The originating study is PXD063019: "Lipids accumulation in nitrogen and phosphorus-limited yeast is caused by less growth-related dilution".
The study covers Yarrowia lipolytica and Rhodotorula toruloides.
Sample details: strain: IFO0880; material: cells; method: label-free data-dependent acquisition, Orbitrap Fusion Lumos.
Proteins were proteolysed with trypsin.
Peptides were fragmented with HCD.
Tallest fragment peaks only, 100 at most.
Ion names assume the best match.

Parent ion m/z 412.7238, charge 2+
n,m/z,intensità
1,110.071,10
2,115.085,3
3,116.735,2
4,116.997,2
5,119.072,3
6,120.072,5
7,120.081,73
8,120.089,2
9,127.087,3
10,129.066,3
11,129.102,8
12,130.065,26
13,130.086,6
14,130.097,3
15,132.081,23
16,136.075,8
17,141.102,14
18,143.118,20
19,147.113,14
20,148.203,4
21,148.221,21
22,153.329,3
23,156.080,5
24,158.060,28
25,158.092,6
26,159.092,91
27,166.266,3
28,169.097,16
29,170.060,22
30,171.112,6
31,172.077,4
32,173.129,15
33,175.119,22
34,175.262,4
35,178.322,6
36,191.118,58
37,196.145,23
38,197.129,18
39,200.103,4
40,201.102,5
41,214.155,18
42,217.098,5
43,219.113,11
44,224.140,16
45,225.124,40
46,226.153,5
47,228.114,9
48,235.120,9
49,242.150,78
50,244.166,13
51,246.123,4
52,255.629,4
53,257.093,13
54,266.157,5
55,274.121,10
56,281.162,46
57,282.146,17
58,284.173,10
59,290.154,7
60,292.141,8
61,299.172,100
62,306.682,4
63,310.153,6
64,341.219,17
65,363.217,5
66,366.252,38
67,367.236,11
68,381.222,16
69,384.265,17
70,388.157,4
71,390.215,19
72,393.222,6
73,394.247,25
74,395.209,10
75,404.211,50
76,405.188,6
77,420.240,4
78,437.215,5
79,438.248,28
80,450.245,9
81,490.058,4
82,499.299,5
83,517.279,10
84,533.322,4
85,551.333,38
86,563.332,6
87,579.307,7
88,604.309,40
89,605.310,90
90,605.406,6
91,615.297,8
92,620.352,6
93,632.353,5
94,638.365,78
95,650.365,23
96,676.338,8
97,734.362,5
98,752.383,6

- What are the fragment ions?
  147.11 is y1 +K; 284.17 is y2 +H; 381.22 is y3 +P; 438.25 is y4 +G; 551.33 is y5 +I; 638.37 is y6 +S; 274.12 is b2 +WS; 129.10 is y1-H2O; 130.09 is y1-NH3; 363.22 is y3-H2O; 420.24 is y4-H2O; 620.35 is y6-H2O; 246.12 is a2; 404.21 is prec-NH3++; 292.14 is int. GPH; 110.07 is imm(H); 159.09 is imm(W)

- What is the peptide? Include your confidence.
  1. WSIGPHK, 99%

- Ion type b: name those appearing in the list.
  b2.

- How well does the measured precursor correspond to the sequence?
  The error is -1.2 ppm relative to the theoretical m/z of 412.7243.

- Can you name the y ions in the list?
  y1, y2, y3, y4, y5 and y6.